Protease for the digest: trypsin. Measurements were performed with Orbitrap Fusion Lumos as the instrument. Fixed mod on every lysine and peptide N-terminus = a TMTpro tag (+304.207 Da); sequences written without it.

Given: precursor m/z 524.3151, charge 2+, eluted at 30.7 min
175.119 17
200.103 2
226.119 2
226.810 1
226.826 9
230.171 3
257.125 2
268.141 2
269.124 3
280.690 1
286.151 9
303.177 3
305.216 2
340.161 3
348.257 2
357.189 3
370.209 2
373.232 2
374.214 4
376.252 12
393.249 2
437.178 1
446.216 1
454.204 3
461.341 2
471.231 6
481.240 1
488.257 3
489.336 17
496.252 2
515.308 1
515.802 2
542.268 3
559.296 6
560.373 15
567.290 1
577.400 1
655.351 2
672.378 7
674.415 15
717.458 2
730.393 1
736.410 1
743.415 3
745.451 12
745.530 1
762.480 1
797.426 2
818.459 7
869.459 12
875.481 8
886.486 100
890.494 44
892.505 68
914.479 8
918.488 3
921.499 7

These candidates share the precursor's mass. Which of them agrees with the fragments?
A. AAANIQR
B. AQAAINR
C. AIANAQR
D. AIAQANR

AIANAQR, choice C.

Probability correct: 0.99
Explained peaks: 175.119 y1, 489.336 b2, 674.415 b4, 560.373 b3, 376.252 b1, 745.451 b5, 286.151 y2-NH3, 672.378 y6, 471.231 y4-NH3, 559.296 y5, 374.214 y3, 357.189 y3-NH3, 303.177 y2, 488.257 y4, 542.268 y5-NH3, 461.341 a2, 305.216 tag ion, 348.257 a1, 515.802 parent-NH3^2, 257.125 int. ANA, 717.458 a5, 655.351 y6-NH3, 370.209 int. IANA, 515.308 parent-H2O^2